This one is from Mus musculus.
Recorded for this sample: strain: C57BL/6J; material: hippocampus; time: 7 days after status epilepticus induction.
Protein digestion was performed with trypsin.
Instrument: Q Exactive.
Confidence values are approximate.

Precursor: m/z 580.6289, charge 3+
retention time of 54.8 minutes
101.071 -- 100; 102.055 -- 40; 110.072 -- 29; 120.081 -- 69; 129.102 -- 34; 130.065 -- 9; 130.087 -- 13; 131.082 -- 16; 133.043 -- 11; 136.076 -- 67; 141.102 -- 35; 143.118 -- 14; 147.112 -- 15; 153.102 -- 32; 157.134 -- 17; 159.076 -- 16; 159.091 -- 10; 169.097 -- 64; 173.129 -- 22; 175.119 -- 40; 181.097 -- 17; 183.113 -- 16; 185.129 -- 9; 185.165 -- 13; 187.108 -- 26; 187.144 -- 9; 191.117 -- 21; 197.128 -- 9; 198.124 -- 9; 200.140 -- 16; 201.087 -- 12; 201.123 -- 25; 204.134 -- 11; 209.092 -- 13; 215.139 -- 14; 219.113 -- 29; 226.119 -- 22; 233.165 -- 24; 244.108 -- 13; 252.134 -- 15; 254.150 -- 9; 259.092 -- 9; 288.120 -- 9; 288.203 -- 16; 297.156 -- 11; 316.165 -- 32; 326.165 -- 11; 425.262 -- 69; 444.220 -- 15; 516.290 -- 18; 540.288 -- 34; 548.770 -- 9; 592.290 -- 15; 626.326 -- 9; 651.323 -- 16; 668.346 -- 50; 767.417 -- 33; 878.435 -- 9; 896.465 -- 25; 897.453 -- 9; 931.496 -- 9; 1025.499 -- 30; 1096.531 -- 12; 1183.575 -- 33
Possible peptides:
1. (+57.02)-APAFLSAEEVQDHLR, probability 0.65
Neutral mass: 1738.865 Da
Peak identities:
101.071 -- 100 "a1"; 102.055 -- 40 "Imm-E"; 110.072 -- 29 "Imm-H"; 120.081 -- 69 "Imm-F"; 129.102 -- 34 "?"; 130.065 -- 9 "?"; 130.087 -- 13 "?"; 131.082 -- 16 "int. SA-CO"; 133.043 -- 11 "?"; 136.076 -- 67 "?"; 141.102 -- 35 "int. PA-CO"; 143.118 -- 14 "?"; 147.112 -- 15 "?"; 153.102 -- 32 "?"; 157.134 -- 17 "?"; 159.076 -- 16 "int. SA"; 159.091 -- 10 "?"; 169.097 -- 64 "int. PA"; 173.129 -- 22 "int. LS-CO"; 175.119 -- 40 "y1"; 181.097 -- 17 "?"; 183.113 -- 16 "int. LS-H2O"; 185.129 -- 9 "?"; 185.165 -- 13 "?"; 187.108 -- 26 "?"; 187.144 -- 9 "?"; 191.117 -- 21 "int. AF-CO"; 197.128 -- 9 "?"; 198.124 -- 9 "a2"; 200.140 -- 16 "?"; 201.087 -- 12 "int. AE"; 201.123 -- 25 "int. LS"; 204.134 -- 11 "?"; 209.092 -- 13 "?"; 215.139 -- 14 "?"; 219.113 -- 29 "int. AF"; 226.119 -- 22 "b2"; 233.165 -- 24 "?"; 244.108 -- 13 "?"; 252.134 -- 15 "?"; 254.150 -- 9 "?"; 259.092 -- 9 "int. EE"; 288.120 -- 9 "int. SAE"; 288.203 -- 16 "y2"; 297.156 -- 11 "b3"; 316.165 -- 32 "int. PAF"; 326.165 -- 11 "y5-NH3++"; 425.262 -- 69 "y3"; 444.220 -- 15 "b4"; 516.290 -- 18 "?"; 540.288 -- 34 "y4"; 548.770 -- 9 "y9++"; 592.290 -- 15 "y10++"; 626.326 -- 9 "b6-H2O"; 651.323 -- 16 "y5-NH3"; 668.346 -- 50 "y5"; 767.417 -- 33 "y6"; 878.435 -- 9 "?"; 896.465 -- 25 "y7"; 897.453 -- 9 "?"; 931.496 -- 9 "?"; 1025.499 -- 30 "y8"; 1096.531 -- 12 "y9"; 1183.575 -- 33 "y10"